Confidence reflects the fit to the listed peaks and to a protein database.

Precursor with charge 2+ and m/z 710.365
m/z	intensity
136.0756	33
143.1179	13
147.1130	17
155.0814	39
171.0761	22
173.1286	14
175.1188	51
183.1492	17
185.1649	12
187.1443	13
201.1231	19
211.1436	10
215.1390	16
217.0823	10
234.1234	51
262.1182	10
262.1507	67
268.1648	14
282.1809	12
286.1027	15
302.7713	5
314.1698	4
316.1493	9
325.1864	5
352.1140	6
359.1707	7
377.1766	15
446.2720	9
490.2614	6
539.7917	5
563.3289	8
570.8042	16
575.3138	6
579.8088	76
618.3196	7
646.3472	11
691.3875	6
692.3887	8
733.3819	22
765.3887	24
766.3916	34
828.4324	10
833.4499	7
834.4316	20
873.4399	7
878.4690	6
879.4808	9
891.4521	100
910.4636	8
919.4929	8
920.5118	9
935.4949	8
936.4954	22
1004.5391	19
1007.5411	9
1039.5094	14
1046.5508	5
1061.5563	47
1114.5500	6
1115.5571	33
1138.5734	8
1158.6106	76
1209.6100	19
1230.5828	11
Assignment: NFPGIGTSAESLAR (secure)
Calculated mass: 1418.7154 Da; Explained intensity: 52%; Order not fixed by the main ion series: N1-F2, S11-A13
Fragment ions: y1 at 175.12, y4 at 446.27, y5 at 575.31, y6 at 646.35, y7 at 733.38, y8 at 834.43, y9 at 891.45, y10 at 1004.54, y11 at 1061.56, y12 at 1158.61, y12(2+) at 579.81, b2 at 262.12, b3 at 359.17, y9-H2O at 873.44, y12-H2O(2+) at 570.80, a2 at 234.12, internal-PG at 155.08, internal-SL-CO at 173.13, internal-SL at 201.12, internal-ES at 217.08, internal-PGI at 268.16, internal-PGIG at 325.19

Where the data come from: Protease for the digest: trypsin. Instrument of acquisition: Q Exactive.